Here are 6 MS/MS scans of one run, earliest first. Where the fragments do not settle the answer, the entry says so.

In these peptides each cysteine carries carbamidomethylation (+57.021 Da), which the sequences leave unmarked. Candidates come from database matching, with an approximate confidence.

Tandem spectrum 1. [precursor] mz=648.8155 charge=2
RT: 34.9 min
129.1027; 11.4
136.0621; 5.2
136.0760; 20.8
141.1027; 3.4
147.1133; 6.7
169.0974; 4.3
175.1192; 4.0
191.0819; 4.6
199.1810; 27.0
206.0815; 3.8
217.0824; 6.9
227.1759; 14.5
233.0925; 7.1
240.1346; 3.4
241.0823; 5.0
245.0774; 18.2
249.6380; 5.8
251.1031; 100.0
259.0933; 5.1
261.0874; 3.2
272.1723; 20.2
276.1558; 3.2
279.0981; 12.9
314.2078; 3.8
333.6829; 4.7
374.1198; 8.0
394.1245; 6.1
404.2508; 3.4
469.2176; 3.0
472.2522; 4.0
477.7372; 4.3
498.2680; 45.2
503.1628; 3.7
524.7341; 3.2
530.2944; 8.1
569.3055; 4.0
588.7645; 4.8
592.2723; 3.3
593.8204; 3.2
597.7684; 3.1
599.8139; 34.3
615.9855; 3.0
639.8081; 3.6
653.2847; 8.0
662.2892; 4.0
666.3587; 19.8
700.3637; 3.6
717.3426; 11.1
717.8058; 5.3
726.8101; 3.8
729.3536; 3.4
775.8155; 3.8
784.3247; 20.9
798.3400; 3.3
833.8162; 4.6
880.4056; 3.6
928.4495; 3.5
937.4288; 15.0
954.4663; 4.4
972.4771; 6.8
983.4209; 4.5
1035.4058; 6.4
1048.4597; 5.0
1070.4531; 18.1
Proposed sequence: LLSGQTS(+79.97)PTNAK, weak; else LLSGQT(+79.97)SPTNAK, very weak
The site of the modification is ambiguous.
Peak identities for the leading candidate:
129.1027; 11.4 [y1-H2O]
136.0621; 5.2 [?]
136.0760; 20.8 [?]
141.1027; 3.4 [?]
147.1133; 6.7 [y1]
169.0974; 4.3 [?]
175.1192; 4.0 [?]
191.0819; 4.6 [?]
199.1810; 27.0 [a2]
206.0815; 3.8 [?]
217.0824; 6.9 [?]
227.1759; 14.5 [b2]
233.0925; 7.1 [?]
240.1346; 3.4 [?]
241.0823; 5.0 [?]
245.0774; 18.2 [?]
249.6380; 5.8 [?]
251.1031; 100.0 [?]
259.0933; 5.1 [?]
261.0874; 3.2 [?]
272.1723; 20.2 [?]
276.1558; 3.2 [?]
279.0981; 12.9 [?]
314.2078; 3.8 [b3]
333.6829; 4.7 [?]
374.1198; 8.0 [?]
394.1245; 6.1 [?]
404.2508; 3.4 [?]
469.2176; 3.0 [?]
472.2522; 4.0 [?]
477.7372; 4.3 [?]
498.2680; 45.2 [?]
503.1628; 3.7 [?]
524.7341; 3.2 [?]
530.2944; 8.1 [y5]
569.3055; 4.0 [?]
588.7645; 4.8 [?]
592.2723; 3.3 [y11++]
593.8204; 3.2 [?]
597.7684; 3.1 [?]
599.8139; 34.3 [?]
615.9855; 3.0 [?]
639.8081; 3.6 [p-H2O++]
653.2847; 8.0 [?]
662.2892; 4.0 [?]
666.3587; 19.8 [?]
700.3637; 3.6 [y7-H3PO4]
717.3426; 11.1 [?]
717.8058; 5.3 [?]
726.8101; 3.8 [?]
729.3536; 3.4 [?]
775.8155; 3.8 [?]
784.3247; 20.9 [?]
798.3400; 3.3 [y7]
833.8162; 4.6 [?]
880.4056; 3.6 [?]
928.4495; 3.5 [?]
937.4288; 15.0 [?]
954.4663; 4.4 [?]
972.4771; 6.8 [y10-H3PO4]
983.4209; 4.5 [y9]
1035.4058; 6.4 [?]
1048.4597; 5.0 [?]
1070.4531; 18.1 [y10]

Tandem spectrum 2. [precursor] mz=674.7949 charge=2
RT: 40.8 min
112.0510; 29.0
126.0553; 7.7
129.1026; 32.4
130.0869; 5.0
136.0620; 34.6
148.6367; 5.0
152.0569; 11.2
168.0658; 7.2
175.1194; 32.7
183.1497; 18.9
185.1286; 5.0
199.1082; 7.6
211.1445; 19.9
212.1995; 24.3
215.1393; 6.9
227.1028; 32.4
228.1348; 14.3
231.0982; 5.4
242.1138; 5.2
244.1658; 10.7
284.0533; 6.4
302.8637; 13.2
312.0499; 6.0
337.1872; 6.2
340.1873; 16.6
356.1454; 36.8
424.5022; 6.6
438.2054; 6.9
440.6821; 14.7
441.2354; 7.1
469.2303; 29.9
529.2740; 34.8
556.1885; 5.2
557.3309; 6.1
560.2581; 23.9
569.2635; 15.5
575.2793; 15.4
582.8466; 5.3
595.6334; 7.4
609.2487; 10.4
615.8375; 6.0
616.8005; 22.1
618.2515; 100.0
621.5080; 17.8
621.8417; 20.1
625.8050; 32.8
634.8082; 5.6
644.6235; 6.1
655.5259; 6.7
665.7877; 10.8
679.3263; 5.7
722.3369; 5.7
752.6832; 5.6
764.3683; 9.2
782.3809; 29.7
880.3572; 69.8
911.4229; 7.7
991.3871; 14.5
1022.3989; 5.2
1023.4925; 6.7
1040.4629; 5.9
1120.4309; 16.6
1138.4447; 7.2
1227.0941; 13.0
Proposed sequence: LPEEPSS(+79.97)PQER, moderate; else LPEEPS(+79.97)SPQER, very weak
The site of the modification is ambiguous.
Peak identities for the leading candidate:
112.0510; 29.0 [?]
126.0553; 7.7 [?]
129.1026; 32.4 [?]
130.0869; 5.0 [?]
136.0620; 34.6 [?]
148.6367; 5.0 [?]
152.0569; 11.2 [?]
168.0658; 7.2 [?]
175.1194; 32.7 [y1]
183.1497; 18.9 [a2]
185.1286; 5.0 [?]
199.1082; 7.6 [int. PE-CO]
211.1445; 19.9 [b2]
212.1995; 24.3 [?]
215.1393; 6.9 [?]
227.1028; 32.4 [int. PE]
228.1348; 14.3 [?]
231.0982; 5.4 [?]
242.1138; 5.2 [?]
244.1658; 10.7 [?]
284.0533; 6.4 [?]
302.8637; 13.2 [?]
312.0499; 6.0 [?]
337.1872; 6.2 [?]
340.1873; 16.6 [b3]
356.1454; 36.8 [int. PEE]
424.5022; 6.6 [?]
438.2054; 6.9 [?]
440.6821; 14.7 [y7++]
441.2354; 7.1 [a4]
469.2303; 29.9 [b4]
529.2740; 34.8 [y4]
556.1885; 5.2 [?]
557.3309; 6.1 [?]
560.2581; 23.9 [?]
569.2635; 15.5 [y10-H3PO4++]
575.2793; 15.4 [?]
582.8466; 5.3 [?]
595.6334; 7.4 [?]
609.2487; 10.4 [y10-H2O++]
615.8375; 6.0 [?]
616.8005; 22.1 [?]
618.2515; 100.0 [y10++]
621.5080; 17.8 [?]
621.8417; 20.1 [?]
625.8050; 32.8 [p-H3PO4++]
634.8082; 5.6 [?]
644.6235; 6.1 [?]
655.5259; 6.7 [?]
665.7877; 10.8 [p-H2O++]
679.3263; 5.7 [?]
722.3369; 5.7 [b7-H3PO4]
752.6832; 5.6 [?]
764.3683; 9.2 [?]
782.3809; 29.7 [y7-H3PO4]
880.3572; 69.8 [y7]
911.4229; 7.7 [y8-H3PO4]
991.3871; 14.5 [y8-H2O]
1022.3989; 5.2 [?]
1023.4925; 6.7 [?]
1040.4629; 5.9 [y9-H3PO4]
1120.4309; 16.6 [y9-H2O]
1138.4447; 7.2 [y9]
1227.0941; 13.0 [?]

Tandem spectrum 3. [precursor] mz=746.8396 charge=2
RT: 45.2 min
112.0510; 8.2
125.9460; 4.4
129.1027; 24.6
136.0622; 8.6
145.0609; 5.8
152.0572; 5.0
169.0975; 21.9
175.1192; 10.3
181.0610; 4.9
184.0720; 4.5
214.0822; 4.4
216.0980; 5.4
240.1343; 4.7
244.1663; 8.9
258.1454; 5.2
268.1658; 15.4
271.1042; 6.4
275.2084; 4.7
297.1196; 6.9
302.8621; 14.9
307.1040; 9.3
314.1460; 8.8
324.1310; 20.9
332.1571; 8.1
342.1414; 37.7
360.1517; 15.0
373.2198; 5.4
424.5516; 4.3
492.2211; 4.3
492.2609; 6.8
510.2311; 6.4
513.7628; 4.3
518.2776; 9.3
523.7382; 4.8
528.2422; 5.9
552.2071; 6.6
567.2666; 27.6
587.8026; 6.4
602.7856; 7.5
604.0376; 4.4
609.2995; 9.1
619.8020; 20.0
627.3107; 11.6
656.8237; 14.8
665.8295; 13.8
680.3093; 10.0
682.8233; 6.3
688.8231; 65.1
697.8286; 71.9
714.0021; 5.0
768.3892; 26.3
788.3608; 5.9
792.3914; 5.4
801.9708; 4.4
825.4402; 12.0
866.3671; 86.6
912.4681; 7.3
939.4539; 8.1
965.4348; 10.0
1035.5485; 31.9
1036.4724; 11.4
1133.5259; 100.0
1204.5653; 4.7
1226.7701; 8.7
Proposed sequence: GSGSAPAVPEASAS(+79.97)PK, moderate; else GSGSAPAVPEAS(+79.97)ASPK, very weak
The site of the modification is ambiguous.
Peak identities for the leading candidate:
112.0510; 8.2 [?]
125.9460; 4.4 [?]
129.1027; 24.6 [y1-H2O]
136.0622; 8.6 [?]
145.0609; 5.8 [b2]
152.0572; 5.0 [?]
169.0975; 21.9 [int. AP]
175.1192; 10.3 [?]
181.0610; 4.9 [?]
184.0720; 4.5 [b3-H2O]
214.0822; 4.4 [?]
216.0980; 5.4 [int. GSA]
240.1343; 4.7 [int. APA]
244.1663; 8.9 [y2]
258.1454; 5.2 [?]
268.1658; 15.4 [int. PAV]
271.1042; 6.4 [b4-H2O]
275.2084; 4.7 [?]
297.1196; 6.9 [?]
302.8621; 14.9 [?]
307.1040; 9.3 [?]
314.1460; 8.8 [?]
324.1310; 20.9 [?]
332.1571; 8.1 [a5]
342.1414; 37.7 [b5-H2O]
360.1517; 15.0 [b5]
373.2198; 5.4 [?]
424.5516; 4.3 [?]
492.2211; 4.3 [?]
492.2609; 6.8 [?]
510.2311; 6.4 [b7-H2O]
513.7628; 4.3 [?]
518.2776; 9.3 [y11-H3PO4++]
523.7382; 4.8 [?]
528.2422; 5.9 [b7]
552.2071; 6.6 [y5-NH3]
567.2666; 27.6 [y11++]
587.8026; 6.4 [?]
602.7856; 7.5 [y12++]
604.0376; 4.4 [?]
609.2995; 9.1 [b8-H2O]
619.8020; 20.0 [?]
627.3107; 11.6 [b8]
656.8237; 14.8 [?]
665.8295; 13.8 [?]
680.3093; 10.0 [?]
682.8233; 6.3 [?]
688.8231; 65.1 [?]
697.8286; 71.9 [?]
714.0021; 5.0 [?]
768.3892; 26.3 [y8-H3PO4]
788.3608; 5.9 [?]
792.3914; 5.4 [?]
801.9708; 4.4 [?]
825.4402; 12.0 [?]
866.3671; 86.6 [y8]
912.4681; 7.3 [?]
939.4539; 8.1 [?]
965.4348; 10.0 [y9]
1035.5485; 31.9 [y11-H3PO4]
1036.4724; 11.4 [y10]
1133.5259; 100.0 [y11]
1204.5653; 4.7 [y12]
1226.7701; 8.7 [?]

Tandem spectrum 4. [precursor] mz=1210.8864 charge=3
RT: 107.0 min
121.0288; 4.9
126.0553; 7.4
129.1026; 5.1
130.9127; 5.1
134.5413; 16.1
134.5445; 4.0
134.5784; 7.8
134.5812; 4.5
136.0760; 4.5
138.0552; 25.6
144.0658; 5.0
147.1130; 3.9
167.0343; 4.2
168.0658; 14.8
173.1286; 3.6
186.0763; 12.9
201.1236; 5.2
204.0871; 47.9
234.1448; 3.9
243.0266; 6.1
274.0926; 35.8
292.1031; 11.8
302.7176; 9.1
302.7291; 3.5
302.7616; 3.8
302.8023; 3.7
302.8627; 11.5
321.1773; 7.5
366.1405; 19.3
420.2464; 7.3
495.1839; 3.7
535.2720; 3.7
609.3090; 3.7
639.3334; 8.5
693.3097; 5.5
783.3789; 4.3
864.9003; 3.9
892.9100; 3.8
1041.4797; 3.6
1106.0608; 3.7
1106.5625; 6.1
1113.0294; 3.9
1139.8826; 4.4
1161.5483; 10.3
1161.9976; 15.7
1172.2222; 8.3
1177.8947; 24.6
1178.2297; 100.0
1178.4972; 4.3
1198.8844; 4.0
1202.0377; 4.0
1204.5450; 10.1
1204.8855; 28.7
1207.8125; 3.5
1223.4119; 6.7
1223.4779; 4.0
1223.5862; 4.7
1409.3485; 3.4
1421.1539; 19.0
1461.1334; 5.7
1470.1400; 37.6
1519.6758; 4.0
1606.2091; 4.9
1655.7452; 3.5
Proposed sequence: DRWPEVSPEDTQSLSLSEES(+79.97)PSKETSLDVSSK with an M+1 precursor, very weak; else DRWPEVS(+79.97)PEDTQSLSLSEESPSKETSLDVSSK with an M+1 precursor, very weak
The site of the modification is ambiguous.
Peak identities for the leading candidate:
121.0288; 4.9 [?]
126.0553; 7.4 [?]
129.1026; 5.1 [y1-H2O]
130.9127; 5.1 [?]
134.5413; 16.1 [?]
134.5445; 4.0 [?]
134.5784; 7.8 [?]
134.5812; 4.5 [?]
136.0760; 4.5 [?]
138.0552; 25.6 [?]
144.0658; 5.0 [?]
147.1130; 3.9 [y1]
167.0343; 4.2 [?]
168.0658; 14.8 [?]
173.1286; 3.6 [?]
186.0763; 12.9 [?]
201.1236; 5.2 [?]
204.0871; 47.9 [?]
234.1448; 3.9 [y2]
243.0266; 6.1 [?]
274.0926; 35.8 [?]
292.1031; 11.8 [?]
302.7176; 9.1 [?]
302.7291; 3.5 [?]
302.7616; 3.8 [?]
302.8023; 3.7 [?]
302.8627; 11.5 [?]
321.1773; 7.5 [y3]
366.1405; 19.3 [?]
420.2464; 7.3 [y4]
495.1839; 3.7 [?]
535.2720; 3.7 [y5]
609.3090; 3.7 [?]
639.3334; 8.5 [y12++]
693.3097; 5.5 [?]
783.3789; 4.3 [b6]
864.9003; 3.9 [?]
892.9100; 3.8 [?]
1041.4797; 3.6 [?]
1106.0608; 3.7 [?]
1106.5625; 6.1 [?]
1113.0294; 3.9 [?]
1139.8826; 4.4 [?]
1161.5483; 10.3 [?]
1161.9976; 15.7 [?]
1172.2222; 8.3 [?]
1177.8947; 24.6 [p-H3PO4+++]
1178.2297; 100.0 [p-H3PO4+++ M+1]
1178.4972; 4.3 [?]
1198.8844; 4.0 [?]
1202.0377; 4.0 [?]
1204.5450; 10.1 [p-H2O+++]
1204.8855; 28.7 [p-NH3+++]
1207.8125; 3.5 [?]
1223.4119; 6.7 [?]
1223.4779; 4.0 [?]
1223.5862; 4.7 [?]
1409.3485; 3.4 [?]
1421.1539; 19.0 [?]
1461.1334; 5.7 [?]
1470.1400; 37.6 [?]
1519.6758; 4.0 [?]
1606.2091; 4.9 [?]
1655.7452; 3.5 [?]

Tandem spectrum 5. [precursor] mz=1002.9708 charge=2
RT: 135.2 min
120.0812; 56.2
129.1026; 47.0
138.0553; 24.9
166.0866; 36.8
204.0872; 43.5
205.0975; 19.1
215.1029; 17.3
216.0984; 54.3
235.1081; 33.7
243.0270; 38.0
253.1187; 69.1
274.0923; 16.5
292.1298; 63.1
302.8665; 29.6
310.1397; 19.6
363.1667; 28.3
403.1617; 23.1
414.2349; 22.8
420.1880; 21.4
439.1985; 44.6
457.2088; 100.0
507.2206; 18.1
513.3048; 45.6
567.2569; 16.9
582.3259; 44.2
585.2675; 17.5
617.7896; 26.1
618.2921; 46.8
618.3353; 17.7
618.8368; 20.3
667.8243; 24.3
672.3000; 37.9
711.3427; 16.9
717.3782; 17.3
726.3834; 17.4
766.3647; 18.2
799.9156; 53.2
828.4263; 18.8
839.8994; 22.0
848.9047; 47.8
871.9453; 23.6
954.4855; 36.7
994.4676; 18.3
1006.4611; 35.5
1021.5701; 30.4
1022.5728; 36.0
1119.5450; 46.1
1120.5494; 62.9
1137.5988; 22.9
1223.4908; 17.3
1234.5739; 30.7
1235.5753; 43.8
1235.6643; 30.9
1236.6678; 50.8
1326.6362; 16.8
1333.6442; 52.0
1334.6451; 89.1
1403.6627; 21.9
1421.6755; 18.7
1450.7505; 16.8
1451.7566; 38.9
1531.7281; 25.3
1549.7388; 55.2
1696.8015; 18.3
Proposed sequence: KLGDVS(+79.97)PTQIDVSQFGSF, very strong
Formula: C86H134N21O32P | Theoretical neutral mass: 2003.9241 Da | Intensity explained: 55%
Peak identities:
120.0812; 56.2 [immonium F]
129.1026; 47.0 [?]
138.0553; 24.9 [?]
166.0866; 36.8 [y1]
204.0872; 43.5 [?]
205.0975; 19.1 [int. FG]
215.1029; 17.3 [int. DV]
216.0984; 54.3 [int. SQ]
235.1081; 33.7 [y2-H2O]
243.0270; 38.0 [?]
253.1187; 69.1 [y2]
274.0923; 16.5 [?]
292.1298; 63.1 [y3-H2O]
302.8665; 29.6 [?]
310.1397; 19.6 [y3]
363.1667; 28.3 [int. SQF]
403.1617; 23.1 [?]
414.2349; 22.8 [b4]
420.1880; 21.4 [int. SQFG]
439.1985; 44.6 [y4-H2O]
457.2088; 100.0 [y4]
507.2206; 18.1 [?]
513.3048; 45.6 [b5]
567.2569; 16.9 [y5-H2O]
582.3259; 44.2 [b6-H3PO4]
585.2675; 17.5 [y5]
617.7896; 26.1 [b11++]
618.2921; 46.8 [?]
618.3353; 17.7 [b12-H3PO4++]
618.8368; 20.3 [b12-H3PO4++ M+1]
667.8243; 24.3 [?]
672.3000; 37.9 [y6]
711.3427; 16.9 [?]
717.3782; 17.3 [?]
726.3834; 17.4 [?]
766.3647; 18.2 [?]
799.9156; 53.2 [?]
828.4263; 18.8 [?]
839.8994; 22.0 [?]
848.9047; 47.8 [?]
871.9453; 23.6 [?]
954.4855; 36.7 [?]
994.4676; 18.3 [?]
1006.4611; 35.5 [b9]
1021.5701; 30.4 [b10-H3PO4]
1022.5728; 36.0 [b10-H3PO4 M+1]
1119.5450; 46.1 [b10]
1120.5494; 62.9 [b10 M+1]
1137.5988; 22.9 [?]
1223.4908; 17.3 [?]
1234.5739; 30.7 [b11]
1235.5753; 43.8 [b11 M+1]
1235.6643; 30.9 [b12-H3PO4]
1236.6678; 50.8 [?]
1326.6362; 16.8 [?]
1333.6442; 52.0 [b12]
1334.6451; 89.1 [?]
1403.6627; 21.9 [?]
1421.6755; 18.7 [?]
1450.7505; 16.8 [b14-H3PO4]
1451.7566; 38.9 [?]
1531.7281; 25.3 [?]
1549.7388; 55.2 [?]
1696.8015; 18.3 [?]

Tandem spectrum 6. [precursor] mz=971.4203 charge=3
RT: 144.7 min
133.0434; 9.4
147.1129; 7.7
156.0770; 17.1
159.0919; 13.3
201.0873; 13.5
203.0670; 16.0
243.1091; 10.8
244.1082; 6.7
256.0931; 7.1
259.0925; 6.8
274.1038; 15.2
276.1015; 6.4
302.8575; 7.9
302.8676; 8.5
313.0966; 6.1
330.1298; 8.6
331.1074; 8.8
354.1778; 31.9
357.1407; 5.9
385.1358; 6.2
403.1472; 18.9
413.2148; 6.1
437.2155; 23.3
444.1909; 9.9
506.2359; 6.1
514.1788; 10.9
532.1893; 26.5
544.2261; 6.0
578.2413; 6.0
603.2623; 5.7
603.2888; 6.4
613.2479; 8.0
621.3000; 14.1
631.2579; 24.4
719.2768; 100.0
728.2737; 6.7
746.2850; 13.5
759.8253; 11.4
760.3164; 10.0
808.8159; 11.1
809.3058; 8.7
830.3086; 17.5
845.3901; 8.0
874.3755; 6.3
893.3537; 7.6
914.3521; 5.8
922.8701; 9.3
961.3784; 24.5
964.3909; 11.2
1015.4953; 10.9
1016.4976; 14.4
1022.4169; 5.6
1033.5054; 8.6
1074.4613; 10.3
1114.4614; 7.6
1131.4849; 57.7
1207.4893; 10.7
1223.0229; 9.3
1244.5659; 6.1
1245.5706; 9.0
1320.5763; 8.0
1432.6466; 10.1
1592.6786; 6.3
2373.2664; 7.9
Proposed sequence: SDAEEVDFAGWLCSTIGLNQPST(+79.97)PTH, strong
Formula: C122H183N32O47PS | Theoretical neutral mass: 2911.2372 Da | Intensity explained: 75%
Peak identities:
133.0434; 9.4 [immonium C(cam)]
147.1129; 7.7 [?]
156.0770; 17.1 [y1]
159.0919; 13.3 [immonium W]
201.0873; 13.5 [int. AE]
203.0670; 16.0 [b2]
243.1091; 10.8 [int. NQ]
244.1082; 6.7 [int. GW]
256.0931; 7.1 [b3-H2O]
259.0925; 6.8 [y4-H2O++]
274.1038; 15.2 [b3]
276.1015; 6.4 [?]
302.8575; 7.9 [?]
302.8676; 8.5 [?]
313.0966; 6.1 [?]
330.1298; 8.6 [int. AEE]
331.1074; 8.8 [?]
354.1778; 31.9 [y3]
357.1407; 5.9 [?]
385.1358; 6.2 [b4-H2O]
403.1472; 18.9 [b4]
413.2148; 6.1 [int. GLNQ]
437.2155; 23.3 [y4-H3PO4]
444.1909; 9.9 [?]
506.2359; 6.1 [?]
514.1788; 10.9 [b5-H2O]
532.1893; 26.5 [b5]
544.2261; 6.0 [?]
578.2413; 6.0 [?]
603.2623; 5.7 [a6]
603.2888; 6.4 [?]
613.2479; 8.0 [b6-H2O]
621.3000; 14.1 [y6-H3PO4]
631.2579; 24.4 [b6]
719.2768; 100.0 [y6]
728.2737; 6.7 [b7-H2O]
746.2850; 13.5 [b7]
759.8253; 11.4 [?]
760.3164; 10.0 [?]
808.8159; 11.1 [?]
809.3058; 8.7 [?]
830.3086; 17.5 [y7-NH3]
845.3901; 8.0 [?]
874.3755; 6.3 [?]
893.3537; 7.6 [b8]
914.3521; 5.8 [?]
922.8701; 9.3 [?]
961.3784; 24.5 [y8]
964.3909; 11.2 [b9]
1015.4953; 10.9 [?]
1016.4976; 14.4 [?]
1022.4169; 5.6 [?]
1033.5054; 8.6 [y10-H3PO4]
1074.4613; 10.3 [y9]
1114.4614; 7.6 [y10-NH3]
1131.4849; 57.7 [y10]
1207.4893; 10.7 [b11]
1223.0229; 9.3 [?]
1244.5659; 6.1 [y11]
1245.5706; 9.0 [y11 M+1]
1320.5763; 8.0 [b12]
1432.6466; 10.1 [y13]
1592.6786; 6.3 [y14]
2373.2664; 7.9 [?]

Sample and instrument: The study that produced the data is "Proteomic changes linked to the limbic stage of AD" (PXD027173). organism=Homo sapiens. The enzyme used for digestion was trypsin. Instrument: Q Exactive HF, HCD.